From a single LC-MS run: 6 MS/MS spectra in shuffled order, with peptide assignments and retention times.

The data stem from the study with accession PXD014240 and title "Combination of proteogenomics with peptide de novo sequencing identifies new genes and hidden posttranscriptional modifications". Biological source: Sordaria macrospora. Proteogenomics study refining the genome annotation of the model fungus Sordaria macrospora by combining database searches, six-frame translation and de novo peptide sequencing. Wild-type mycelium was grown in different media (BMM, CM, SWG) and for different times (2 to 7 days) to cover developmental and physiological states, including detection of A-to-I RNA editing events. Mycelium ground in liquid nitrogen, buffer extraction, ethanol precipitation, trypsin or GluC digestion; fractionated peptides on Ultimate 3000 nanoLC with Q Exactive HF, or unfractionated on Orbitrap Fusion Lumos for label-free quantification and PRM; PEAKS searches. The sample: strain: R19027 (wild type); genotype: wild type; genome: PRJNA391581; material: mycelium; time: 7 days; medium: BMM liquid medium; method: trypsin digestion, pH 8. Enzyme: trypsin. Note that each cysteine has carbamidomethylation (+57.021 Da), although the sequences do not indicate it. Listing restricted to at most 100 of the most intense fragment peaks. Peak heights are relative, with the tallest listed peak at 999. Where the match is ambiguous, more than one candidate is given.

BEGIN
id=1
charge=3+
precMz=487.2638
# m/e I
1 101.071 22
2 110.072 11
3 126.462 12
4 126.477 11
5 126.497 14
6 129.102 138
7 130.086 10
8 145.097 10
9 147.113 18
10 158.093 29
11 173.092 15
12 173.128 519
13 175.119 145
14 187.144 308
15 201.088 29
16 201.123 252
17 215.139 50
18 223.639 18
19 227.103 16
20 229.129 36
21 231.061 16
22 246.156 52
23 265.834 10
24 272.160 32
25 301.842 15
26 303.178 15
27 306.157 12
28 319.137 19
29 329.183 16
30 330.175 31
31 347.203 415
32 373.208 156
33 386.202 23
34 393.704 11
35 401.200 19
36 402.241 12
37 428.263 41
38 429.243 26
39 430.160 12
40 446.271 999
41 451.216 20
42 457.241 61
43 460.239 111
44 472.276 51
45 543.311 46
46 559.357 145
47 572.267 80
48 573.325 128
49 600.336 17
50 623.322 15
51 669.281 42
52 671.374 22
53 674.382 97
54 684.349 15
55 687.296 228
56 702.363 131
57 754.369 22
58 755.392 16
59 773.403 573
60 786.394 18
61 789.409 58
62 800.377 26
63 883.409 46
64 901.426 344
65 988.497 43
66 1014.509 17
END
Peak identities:
| m/z | ion |
|---|---|
| 175.119 | y1 |
| 246.156 | y2 |
| 347.203 | y3 |
| 446.271 | y4 |
| 223.639 | y4++ |
| 559.357 | y5 |
| 674.382 | y6 |
| 789.409 | y7 |
| 988.497 | y10 |
| 623.322 | y12++ |
| 215.139 | b2 |
| 472.276 | b4 |
| 543.311 | b5 |
| 272.160 | b5++ |
| 600.336 | b6 |
| 671.374 | b7 |
| 786.394 | b8 |
| 393.704 | b8++ |
| 901.426 | b9 |
| 451.216 | b9++ |
| 1014.509 | b10 |
| 158.093 | y1-NH3 |
| 229.129 | y2-NH3 |
| 330.175 | y3-NH3 |
| 428.263 | y4-H2O |
| 429.243 | y4-NH3 |
| 329.183 | y6-NH3++ |
| 386.202 | y7-H2O++ |
| 883.409 | b9-H2O |
| 187.144 | a2 |
| 145.097 | internal-TA-CO |
| 173.092 | internal-TA |
| 173.128 | internal-VT-CO |
| 201.088 | internal-EA |
| 201.123 | internal-VT |
| 231.061 | internal-DD |
Suggested sequence: TIKEAGADDIVTAR
How sure: 0.99
Eluted at 22.6 min

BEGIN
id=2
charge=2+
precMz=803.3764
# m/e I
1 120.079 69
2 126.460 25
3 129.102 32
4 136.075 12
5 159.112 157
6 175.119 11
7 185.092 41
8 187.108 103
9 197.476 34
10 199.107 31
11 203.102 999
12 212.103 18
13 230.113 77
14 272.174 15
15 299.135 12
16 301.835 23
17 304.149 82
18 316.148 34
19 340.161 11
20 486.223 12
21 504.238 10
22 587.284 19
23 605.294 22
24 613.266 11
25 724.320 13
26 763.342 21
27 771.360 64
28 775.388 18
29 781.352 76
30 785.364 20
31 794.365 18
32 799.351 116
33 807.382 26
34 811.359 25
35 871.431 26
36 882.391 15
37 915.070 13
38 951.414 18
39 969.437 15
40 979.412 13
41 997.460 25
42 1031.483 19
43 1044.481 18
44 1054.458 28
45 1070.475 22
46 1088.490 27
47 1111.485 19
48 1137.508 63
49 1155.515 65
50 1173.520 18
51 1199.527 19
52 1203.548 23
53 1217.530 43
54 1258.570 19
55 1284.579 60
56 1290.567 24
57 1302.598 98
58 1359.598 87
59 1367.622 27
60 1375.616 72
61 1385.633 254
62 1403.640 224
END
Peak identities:
| m/z | ion |
|---|---|
| 203.102 | y2 |
| 304.149 | y3 |
| 807.382 | y8 |
| 1031.483 | y10 |
| 1203.548 | y12 |
| 187.108 | b2 |
| 316.148 | b3 |
| 504.238 | b5 |
| 799.351 | b8 |
| 997.460 | b10 |
| 1155.515 | b12 |
| 1302.598 | b13 |
| 1403.640 | b14 |
| 185.092 | y2-H2O |
| 486.223 | b5-H2O |
| 781.352 | b8-H2O |
| 1137.508 | b12-H2O |
| 1284.579 | b13-H2O |
| 1385.633 | b14-H2O |
| 159.112 | a2 |
| 771.360 | a8 |
| 794.365 | p-H2O++ |
| 199.107 | internal-PT |
| 605.294 | internal-PTGTFT |
| 120.079 | imm F |
Suggested sequence: SVESTASHPTGTFTPS
How sure: 0.99
Eluted at 28.3 min

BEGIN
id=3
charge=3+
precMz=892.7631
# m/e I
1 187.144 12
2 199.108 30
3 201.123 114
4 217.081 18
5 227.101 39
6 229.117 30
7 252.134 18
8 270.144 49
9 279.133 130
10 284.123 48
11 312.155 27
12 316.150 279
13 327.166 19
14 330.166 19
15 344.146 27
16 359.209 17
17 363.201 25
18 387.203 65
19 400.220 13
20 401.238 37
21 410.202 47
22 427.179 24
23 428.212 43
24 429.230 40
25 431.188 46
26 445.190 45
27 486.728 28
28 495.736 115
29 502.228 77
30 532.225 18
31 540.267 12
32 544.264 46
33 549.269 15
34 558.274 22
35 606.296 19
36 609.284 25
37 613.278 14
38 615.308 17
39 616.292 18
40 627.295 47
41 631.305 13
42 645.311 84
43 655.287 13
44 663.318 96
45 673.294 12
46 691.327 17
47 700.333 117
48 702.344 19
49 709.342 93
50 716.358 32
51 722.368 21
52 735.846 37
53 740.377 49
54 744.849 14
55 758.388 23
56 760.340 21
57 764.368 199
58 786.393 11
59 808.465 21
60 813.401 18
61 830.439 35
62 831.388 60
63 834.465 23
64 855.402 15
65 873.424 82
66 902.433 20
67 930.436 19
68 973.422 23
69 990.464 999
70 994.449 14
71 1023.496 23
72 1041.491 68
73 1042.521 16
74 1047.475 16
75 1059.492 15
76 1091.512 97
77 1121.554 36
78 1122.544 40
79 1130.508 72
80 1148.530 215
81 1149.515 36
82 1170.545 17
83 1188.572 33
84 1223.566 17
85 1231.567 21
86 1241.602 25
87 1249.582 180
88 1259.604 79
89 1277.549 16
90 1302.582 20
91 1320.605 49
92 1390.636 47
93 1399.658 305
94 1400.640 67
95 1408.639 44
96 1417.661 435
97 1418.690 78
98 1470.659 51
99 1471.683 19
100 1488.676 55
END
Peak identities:
| m/z | ion |
|---|---|
| 363.201 | y3 |
| 549.269 | y4 |
| 606.296 | y5 |
| 663.318 | y6 |
| 764.368 | y7 |
| 990.464 | y9 |
| 495.736 | y9++ |
| 1091.512 | y10 |
| 1148.530 | y11 |
| 1249.582 | y12 |
| 1320.605 | y13 |
| 1417.661 | y14 |
| 709.342 | y14++ |
| 744.849 | y15++ |
| 902.433 | y18++ |
| 201.123 | b2 |
| 316.150 | b3 |
| 429.230 | b4 |
| 544.264 | b5 |
| 645.311 | b6 |
| 758.388 | b7 |
| 873.424 | b8 |
| 1041.491 | b10 |
| 1188.572 | b11 |
| 1259.604 | b12 |
| 973.422 | y9-NH3 |
| 486.728 | y9-H2O++ |
| 1130.508 | y11-H2O |
| 1231.567 | y12-H2O |
| 616.292 | y12-H2O++ |
| 1302.582 | y13-H2O |
| 1399.658 | y14-H2O |
| 1400.640 | y14-NH3 |
| 700.333 | y14-H2O++ |
| 1471.683 | y15-NH3 |
| 735.846 | y15-H2O++ |
| 627.295 | b6-H2O |
| 740.377 | b7-H2O |
| 855.402 | b8-H2O |
| 1023.496 | b10-H2O |
| 1170.545 | b11-H2O |
| 1241.602 | b12-H2O |
| 401.238 | a4 |
| 199.108 | internal-TP |
| 217.081 | internal-DT |
| 227.101 | internal-PE |
| 229.117 | internal-LD |
| 252.134 | internal-PAT-H2O |
| 270.144 | internal-PAT |
| 284.123 | internal-DPA |
| 312.155 | internal-IDT-H2O |
| 327.166 | internal-PATG |
| 330.166 | internal-IDT |
| 344.146 | internal-DID |
| 387.203 | internal-PAFA |
| 428.212 | internal-PATGT |
| 445.190 | internal-DIDT |
Suggested sequence: SLDIDTLDPAFAPATGTPETGGWSTR
How sure: 0.99
Eluted at 84.8 min

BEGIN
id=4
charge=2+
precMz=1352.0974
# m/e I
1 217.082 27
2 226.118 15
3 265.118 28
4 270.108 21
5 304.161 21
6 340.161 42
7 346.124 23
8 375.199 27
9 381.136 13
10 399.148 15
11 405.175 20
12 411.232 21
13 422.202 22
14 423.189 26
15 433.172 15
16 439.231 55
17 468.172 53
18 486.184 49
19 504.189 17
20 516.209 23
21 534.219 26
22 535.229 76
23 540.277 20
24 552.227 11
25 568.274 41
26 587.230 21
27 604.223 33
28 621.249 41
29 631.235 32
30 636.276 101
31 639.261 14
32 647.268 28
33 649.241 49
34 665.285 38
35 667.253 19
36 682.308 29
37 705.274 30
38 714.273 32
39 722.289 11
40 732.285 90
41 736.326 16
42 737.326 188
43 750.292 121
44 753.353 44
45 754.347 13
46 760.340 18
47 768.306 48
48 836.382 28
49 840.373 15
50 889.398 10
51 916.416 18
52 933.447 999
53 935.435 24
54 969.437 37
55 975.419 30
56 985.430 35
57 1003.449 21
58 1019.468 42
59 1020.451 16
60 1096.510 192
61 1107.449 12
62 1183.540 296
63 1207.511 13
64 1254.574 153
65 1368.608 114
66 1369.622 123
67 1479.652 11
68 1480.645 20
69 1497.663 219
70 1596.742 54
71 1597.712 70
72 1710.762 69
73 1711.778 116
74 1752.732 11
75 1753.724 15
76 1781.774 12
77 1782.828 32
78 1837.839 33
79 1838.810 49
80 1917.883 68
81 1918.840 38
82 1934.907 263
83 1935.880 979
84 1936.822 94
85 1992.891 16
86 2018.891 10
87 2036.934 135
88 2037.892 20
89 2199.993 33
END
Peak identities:
| m/z | ion |
|---|---|
| 304.161 | y2 |
| 375.199 | y3 |
| 535.229 | y4 |
| 636.276 | y5 |
| 737.326 | y6 |
| 836.382 | y7 |
| 933.447 | y8 |
| 1096.510 | y9 |
| 1183.540 | y10 |
| 1254.574 | y11 |
| 1368.608 | y12 |
| 1497.663 | y13 |
| 1596.742 | y14 |
| 1710.762 | y15 |
| 1838.810 | y17 |
| 1935.880 | y18 |
| 2036.934 | y19 |
| 2199.993 | y20 |
| 217.082 | b2 |
| 346.124 | b3 |
| 504.189 | b5 |
| 667.253 | b6 |
| 768.306 | b7 |
| 1107.449 | b11 |
| 916.416 | y8-NH3 |
| 1479.652 | y13-H2O |
| 1480.645 | y13-NH3 |
| 1917.883 | y18-H2O |
| 1918.840 | y18-NH3 |
| 486.184 | b5-H2O |
| 649.241 | b6-H2O |
| 750.292 | b7-H2O |
| 1752.732 | b17-H2O |
| 1753.724 | b17-NH3 |
| 639.261 | a6 |
| 226.118 | internal-PGA |
| 265.118 | internal-TY |
| 340.161 | internal-PGAN |
| 423.189 | internal-GTYT |
| 439.231 | internal-PGANV |
| 568.274 | internal-PGANVE |
| 1369.622 | y12 isotope |
| 1711.778 | y15 isotope |
Suggested sequence: SEEGTYTPGANVENASYPVTTCAER
How sure: 0.99
Eluted at 46.9 min

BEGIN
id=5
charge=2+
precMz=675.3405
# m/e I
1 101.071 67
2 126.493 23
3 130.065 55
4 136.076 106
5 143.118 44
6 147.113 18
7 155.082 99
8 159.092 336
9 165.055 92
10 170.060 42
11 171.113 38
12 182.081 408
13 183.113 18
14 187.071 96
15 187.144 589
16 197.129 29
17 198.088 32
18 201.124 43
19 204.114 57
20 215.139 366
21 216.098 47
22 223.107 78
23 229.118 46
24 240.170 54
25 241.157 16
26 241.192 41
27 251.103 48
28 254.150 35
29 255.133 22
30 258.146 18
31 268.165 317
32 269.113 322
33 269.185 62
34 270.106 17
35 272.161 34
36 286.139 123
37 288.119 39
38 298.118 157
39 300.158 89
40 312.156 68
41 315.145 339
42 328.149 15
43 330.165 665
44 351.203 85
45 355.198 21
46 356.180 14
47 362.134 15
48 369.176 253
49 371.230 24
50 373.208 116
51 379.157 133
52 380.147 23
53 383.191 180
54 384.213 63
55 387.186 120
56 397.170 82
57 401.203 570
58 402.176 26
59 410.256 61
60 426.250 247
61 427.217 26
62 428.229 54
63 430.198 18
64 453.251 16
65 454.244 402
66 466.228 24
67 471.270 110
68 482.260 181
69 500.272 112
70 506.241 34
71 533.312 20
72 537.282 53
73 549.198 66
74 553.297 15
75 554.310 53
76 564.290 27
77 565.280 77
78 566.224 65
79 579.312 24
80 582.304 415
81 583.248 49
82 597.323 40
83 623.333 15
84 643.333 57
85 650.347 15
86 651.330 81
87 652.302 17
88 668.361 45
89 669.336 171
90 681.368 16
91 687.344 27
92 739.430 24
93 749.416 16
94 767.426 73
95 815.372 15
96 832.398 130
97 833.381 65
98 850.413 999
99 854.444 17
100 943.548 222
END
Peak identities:
| m/z | ion |
|---|---|
| 182.081 | y1 |
| 269.113 | y2 |
| 397.170 | y3 |
| 583.248 | y4 |
| 850.413 | y7 |
| 215.139 | b2 |
| 330.165 | b3 |
| 401.203 | b4 |
| 500.272 | b5 |
| 597.323 | b6 |
| 767.426 | b8 |
| 251.103 | y2-H2O |
| 379.157 | y3-H2O |
| 380.147 | y3-NH3 |
| 566.224 | y4-NH3 |
| 832.398 | y7-H2O |
| 833.381 | y7-NH3 |
| 197.129 | b2-H2O |
| 312.156 | b3-H2O |
| 383.191 | b4-H2O |
| 482.260 | b5-H2O |
| 579.312 | b6-H2O |
| 749.416 | b8-H2O |
| 187.144 | a2 |
| 373.208 | a4 |
| 739.430 | a8 |
| 143.118 | internal-AV-CO |
| 155.082 | internal-PG |
| 171.113 | internal-AV |
| 187.071 | internal-DA |
| 198.088 | internal-QS-H2O |
| 201.124 | internal-LD-CO |
| 216.098 | internal-QS |
| 229.118 | internal-LD |
| 254.150 | internal-VPG |
| 268.165 | internal-AVP |
| 286.139 | internal-DAV |
| 300.158 | internal-LDA |
| 315.145 | internal-WQ |
| 402.176 | internal-WQS |
| 428.229 | internal-LWQ |
| 454.244 | internal-PGLW |
| 582.304 | internal-PGLWQ |
| 669.336 | internal-PGLWQS |
| 101.071 | imm Q |
| 136.076 | imm Y |
| 159.092 | imm W |
Suggested sequence: TLDAVPGLWQSY
How sure: 0.99
Eluted at 87.6 min

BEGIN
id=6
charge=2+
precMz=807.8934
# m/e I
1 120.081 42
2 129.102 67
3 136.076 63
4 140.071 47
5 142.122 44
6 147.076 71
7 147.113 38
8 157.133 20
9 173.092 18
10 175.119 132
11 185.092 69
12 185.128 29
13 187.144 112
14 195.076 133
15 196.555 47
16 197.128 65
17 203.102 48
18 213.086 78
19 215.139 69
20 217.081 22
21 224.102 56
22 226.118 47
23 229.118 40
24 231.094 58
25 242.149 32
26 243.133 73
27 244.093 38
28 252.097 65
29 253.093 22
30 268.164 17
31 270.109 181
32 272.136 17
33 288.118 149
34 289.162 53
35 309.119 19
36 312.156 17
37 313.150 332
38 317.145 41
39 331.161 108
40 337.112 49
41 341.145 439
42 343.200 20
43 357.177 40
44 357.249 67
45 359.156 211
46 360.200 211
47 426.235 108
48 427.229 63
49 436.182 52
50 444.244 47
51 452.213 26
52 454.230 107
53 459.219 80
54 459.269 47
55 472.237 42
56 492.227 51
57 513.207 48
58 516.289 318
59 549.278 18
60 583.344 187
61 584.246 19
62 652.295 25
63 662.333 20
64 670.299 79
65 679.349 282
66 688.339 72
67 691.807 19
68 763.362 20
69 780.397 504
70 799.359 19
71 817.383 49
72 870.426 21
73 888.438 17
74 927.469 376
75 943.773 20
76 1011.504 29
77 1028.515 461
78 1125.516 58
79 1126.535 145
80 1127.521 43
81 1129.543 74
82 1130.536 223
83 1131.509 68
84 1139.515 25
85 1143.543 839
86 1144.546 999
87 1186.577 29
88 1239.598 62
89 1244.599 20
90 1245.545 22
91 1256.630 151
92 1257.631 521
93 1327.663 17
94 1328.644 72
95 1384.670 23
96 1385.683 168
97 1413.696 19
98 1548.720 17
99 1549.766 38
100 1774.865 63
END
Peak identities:
| m/z | ion |
|---|---|
| 175.119 | y1 |
| 289.162 | y2 |
| 360.200 | y3 |
| 459.269 | y4 |
| 516.289 | y5 |
| 679.349 | y6 |
| 780.397 | y7 |
| 927.469 | y8 |
| 1028.515 | y9 |
| 1143.543 | y10 |
| 1256.630 | y11 |
| 1327.663 | y12 |
| 1384.670 | y13 |
| 231.094 | b2 |
| 288.118 | b3 |
| 359.156 | b4 |
| 472.237 | b5 |
| 272.136 | y2-NH3 |
| 662.333 | y6-NH3 |
| 763.362 | y7-NH3 |
| 1125.516 | y10-H2O |
| 1239.598 | y11-NH3 |
| 213.086 | b2-H2O |
| 270.109 | b3-H2O |
| 341.145 | b4-H2O |
| 454.230 | b5-H2O |
| 670.299 | b7-H2O |
| 817.383 | b8-H2O |
| 203.102 | a2 |
| 331.161 | a4 |
| 444.244 | a5 |
| 157.133 | internal-AI-CO |
| 185.128 | internal-AI |
| 217.081 | internal-DT |
| 229.118 | internal-ID |
| 242.149 | internal-GAI |
| 343.200 | internal-TGAI |
| 357.177 | internal-GAID |
| 120.081 | imm F |
| 136.076 | imm Y |
| 1144.546 | y10 isotope |
Suggested sequence: ETGAIDTFTYGVANR
How sure: 0.99
Eluted at 52.0 min